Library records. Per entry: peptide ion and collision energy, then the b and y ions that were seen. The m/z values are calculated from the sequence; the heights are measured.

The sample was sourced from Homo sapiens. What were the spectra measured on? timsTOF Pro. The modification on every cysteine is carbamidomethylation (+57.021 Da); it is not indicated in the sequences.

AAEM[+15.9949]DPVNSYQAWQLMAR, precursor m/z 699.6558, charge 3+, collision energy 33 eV
377.197 <16> y3 | 490.281 <77> y4
534.186 <25> b5 | 618.339 <54> y5
631.239 <100> b6 | 730.308 <46> b7
804.419 <75> y6 | 875.456 <72> y7
913.422 <58> y15++ | 931.383 <32> b9
1003.514 <56> y8 | 1293.542 <8> b12

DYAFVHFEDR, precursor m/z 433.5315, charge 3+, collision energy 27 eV
279.098 <55> b2 | 290.146 <72> y2
350.135 <41> b3 | 352.162 <82> y5++
401.696 <92> y6++ | 419.188 <48> y3
475.230 <67> y7++ | 510.749 <63> y8++
566.257 <79> y4 | 703.316 <64> y5
802.384 <100> y6 | 949.453 <43> y7

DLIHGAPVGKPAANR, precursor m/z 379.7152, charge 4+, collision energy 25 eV
240.134 <40> b4++ | 264.648 <51> y5++
342.202 <40> b3 | 360.199 <65> y3
402.224 <71> b8++ | 406.741 <38> y8++
431.236 <38> y4 | 455.267 <33> y9++
479.261 <41> b4 | 519.296 <72> y11++
528.289 <100> y5 | 536.283 <16> b5
543.309 <11> b11++ | 607.320 <11> b6
656.384 <33> y6 | 713.405 <41> y7
812.474 <23> y8 | 909.526 <30> y9

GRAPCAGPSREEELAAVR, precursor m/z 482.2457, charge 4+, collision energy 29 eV
285.167 <58> b3 | 335.658 <12> b7++
345.224 <87> y3 | 382.220 <34> b4
384.185 <24> b8++ | 416.262 <49> y4
529.346 <59> y5 | 542.250 <38> b5
570.272 <28> b11++ | 580.307 <59> y10++
628.833 <88> y11++ | 634.794 <32> b12++
657.344 <100> y12++ | 658.388 <28> y6
670.309 <31> b7 | 692.863 <51> y13++
699.315 <32> b13++ | 755.857 <54> b14++
787.431 <33> y7 | 916.473 <16> y8

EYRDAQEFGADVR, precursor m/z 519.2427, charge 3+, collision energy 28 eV
274.187 <71> y2 | 389.214 <54> y3
449.214 <60> b3 | 460.251 <39> y4
517.273 <91> y5 | 564.241 <39> b4
632.307 <48> y11++ | 635.278 <55> b5
664.341 <100> y6 | 763.337 <71> b6
793.384 <48> y7 | 892.380 <63> b7
1039.448 <49> b8 | 1096.469 <39> b9